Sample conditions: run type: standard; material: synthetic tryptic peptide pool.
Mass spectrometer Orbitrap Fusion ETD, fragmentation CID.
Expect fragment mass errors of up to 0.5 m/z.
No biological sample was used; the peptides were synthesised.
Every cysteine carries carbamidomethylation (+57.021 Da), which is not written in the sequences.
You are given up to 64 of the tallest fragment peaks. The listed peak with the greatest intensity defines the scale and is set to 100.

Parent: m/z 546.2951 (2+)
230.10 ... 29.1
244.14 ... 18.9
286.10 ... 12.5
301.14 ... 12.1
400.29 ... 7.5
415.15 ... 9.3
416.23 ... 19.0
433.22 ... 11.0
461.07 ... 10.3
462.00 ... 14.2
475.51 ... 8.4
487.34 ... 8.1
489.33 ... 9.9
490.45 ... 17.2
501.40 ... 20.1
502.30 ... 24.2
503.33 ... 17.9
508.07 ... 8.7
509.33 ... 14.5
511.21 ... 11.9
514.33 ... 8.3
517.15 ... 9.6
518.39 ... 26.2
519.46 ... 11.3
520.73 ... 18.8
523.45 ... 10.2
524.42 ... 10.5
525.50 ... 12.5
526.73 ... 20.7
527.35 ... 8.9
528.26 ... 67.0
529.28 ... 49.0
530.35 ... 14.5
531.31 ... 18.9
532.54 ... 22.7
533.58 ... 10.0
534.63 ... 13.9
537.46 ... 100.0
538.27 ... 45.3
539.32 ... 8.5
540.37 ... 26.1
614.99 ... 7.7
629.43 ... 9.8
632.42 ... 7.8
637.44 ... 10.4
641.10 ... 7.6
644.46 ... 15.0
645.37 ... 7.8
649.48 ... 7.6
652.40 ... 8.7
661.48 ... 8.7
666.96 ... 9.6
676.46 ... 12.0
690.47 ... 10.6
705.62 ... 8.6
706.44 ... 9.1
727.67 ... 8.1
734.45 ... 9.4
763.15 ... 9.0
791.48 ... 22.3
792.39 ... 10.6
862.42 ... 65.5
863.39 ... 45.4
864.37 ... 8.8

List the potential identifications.
TQAFDIGALR [99%]

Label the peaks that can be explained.
416.23  y4
529.28  y5 +I
644.46  y6 +D
791.48  y7 +F
862.42  y8 +A
230.10  b2 +TQ
301.14  b3 +A
537.46  precursor-H2O++
530.35  y5 13C
645.37  y6 13C
792.39  y7 13C
863.39  y8 13C

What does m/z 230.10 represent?
The peak at m/z 230.10 comes from b2, that is, the first 2 residues (TQ), charge 1+.

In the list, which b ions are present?
b2 and b3.

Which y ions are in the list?
y4, y5, y6, y7 and y8.